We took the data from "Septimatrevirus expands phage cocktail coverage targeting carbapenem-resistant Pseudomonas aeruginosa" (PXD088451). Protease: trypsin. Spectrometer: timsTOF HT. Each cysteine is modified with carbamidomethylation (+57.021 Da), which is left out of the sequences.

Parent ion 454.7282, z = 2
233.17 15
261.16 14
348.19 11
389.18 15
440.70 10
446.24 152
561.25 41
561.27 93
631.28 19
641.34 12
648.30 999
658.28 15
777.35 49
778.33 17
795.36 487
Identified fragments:
446.24,y4+
561.27,y5+
648.30,y6+
795.36,y7+
261.16,b2+
348.19,b3+
631.28,y6-NH3+
777.35,y7-H2O+
778.33,y7-NH3+
389.18,y7-H2O++
233.17,a2+
Leading candidate: IFSDGVDR
Probability: 0.99
Mods: none; Matched intensity: 96%; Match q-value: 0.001; Termini: one end was not made by the enzyme; Order not shown by the fragments: G5-R8